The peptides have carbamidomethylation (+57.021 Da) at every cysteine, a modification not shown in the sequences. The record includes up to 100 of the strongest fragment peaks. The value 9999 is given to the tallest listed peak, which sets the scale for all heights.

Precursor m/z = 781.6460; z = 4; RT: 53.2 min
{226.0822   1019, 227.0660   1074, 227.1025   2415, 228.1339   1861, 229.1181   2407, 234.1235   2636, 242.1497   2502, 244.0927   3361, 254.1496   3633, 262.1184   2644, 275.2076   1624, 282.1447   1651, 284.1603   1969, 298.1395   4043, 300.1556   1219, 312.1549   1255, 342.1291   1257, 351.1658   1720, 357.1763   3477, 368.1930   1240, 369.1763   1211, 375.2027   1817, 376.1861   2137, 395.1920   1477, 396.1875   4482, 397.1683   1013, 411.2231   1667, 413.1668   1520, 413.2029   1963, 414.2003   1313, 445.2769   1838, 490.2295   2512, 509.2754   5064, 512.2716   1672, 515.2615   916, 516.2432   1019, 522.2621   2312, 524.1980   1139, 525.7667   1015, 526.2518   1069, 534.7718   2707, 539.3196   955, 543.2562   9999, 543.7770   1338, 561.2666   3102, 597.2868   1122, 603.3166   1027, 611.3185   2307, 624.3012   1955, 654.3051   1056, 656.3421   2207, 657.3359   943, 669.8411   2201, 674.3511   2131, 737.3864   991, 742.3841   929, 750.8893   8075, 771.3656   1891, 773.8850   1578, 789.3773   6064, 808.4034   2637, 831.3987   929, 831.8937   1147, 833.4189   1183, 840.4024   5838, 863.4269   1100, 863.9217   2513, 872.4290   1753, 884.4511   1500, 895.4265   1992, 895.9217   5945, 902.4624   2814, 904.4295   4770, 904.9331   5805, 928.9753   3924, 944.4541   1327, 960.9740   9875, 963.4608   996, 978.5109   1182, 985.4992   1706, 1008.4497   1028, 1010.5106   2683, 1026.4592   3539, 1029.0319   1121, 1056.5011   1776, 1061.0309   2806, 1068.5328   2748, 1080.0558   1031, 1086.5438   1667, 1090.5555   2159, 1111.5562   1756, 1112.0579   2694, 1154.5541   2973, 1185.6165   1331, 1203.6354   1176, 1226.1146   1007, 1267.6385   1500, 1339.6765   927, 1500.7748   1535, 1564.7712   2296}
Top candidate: EGINFIDITTVLQDPEALKECIDSM[Oxidation]KK
Chance of being right: 0.99
Also possible: none close
Modified residues: oxidation on M25 | Molecular formula: C135H223N33O47S2 | Monoisotopic mass: 3122.5516 Da | Precursor mass error: +1.1 ppm | Bond coverage: 20 of 26 | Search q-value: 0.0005 | Species: Acetivibrio thermocellus
Matched peaks: 227.1025 internal PE; 228.1339 internal IN; 229.1181 internal ID; 234.1235 internal NF-CO; 242.1497 internal LQ; 244.0927 internal QD; 262.1184 internal NF; 275.2076 y2; 282.1447 b3-H2O; 298.1395 internal PEA; 300.1556 b3; 342.1291 internal DPE; 357.1763 internal LQD; 375.2027 internal INF; 376.1861 internal FID; 396.1875 b4-H2O; 397.1683 b4-NH3; 411.2231 internal PEAL; 413.1668 internal DPEA; 414.2003 b4; 445.2769 y4-CH4SO; 490.2295 internal NFID; 509.2754 y4; 522.2621 y13 3+; 539.3196 internal PEALK; 543.2562 b5-H2O; 561.2666 b5; 624.3012 y5; 656.3421 b6-H2O; 669.8411 y11 2+; 674.3511 b6; 737.3864 y6; 771.3656 b7-H2O; 773.8850 y13-H2O 2+; 789.3773 b7; 808.4034 y14-CH4SO 2+; 831.3987 y14-H2O 2+; 831.8937 y14-NH3 2+; 833.4189 y7-CH4SO; 840.4024 y14 2+; 872.4290 y15-CH4SO 2+; 884.4511 b8-H2O; 895.4265 y15-H2O 2+; 895.9217 y15-NH3 2+; 902.4624 b8; 904.4295 y15 2+; 904.9331 y15 2+ isotope; 928.9753 y16-CH4SO 2+; 960.9740 y16 2+; 978.5109 y17-CH4SO 2+; 985.4992 b9-H2O; 1008.4497 y8-H2O; 1010.5106 y17 2+; 1026.4592 y8; 1029.0319 y18-CH4SO 2+; 1061.0309 y18 2+; 1086.5438 b10-H2O; 1090.5555 y9-CH4SO; 1111.5562 y19 2+; 1112.0579 y19 2+ isotope; 1154.5541 y9; 1185.6165 b11-H2O; 1203.6354 b11; 1267.6385 y10; 1500.7748 y13-CH4SO; 1564.7712 y13

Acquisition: Sample details: organism: SEM1b microbial consortium (Ruminiclostridium thermocellum, Coprothermobacter proteolyticus, Methanothermobacter thermautotrophicus and others); material: cells from culture; medium: spruce cellulose medium; time: 13 h. For digestion, trypsin was used. Instrument: Q Exactive (fragmentation by HCD).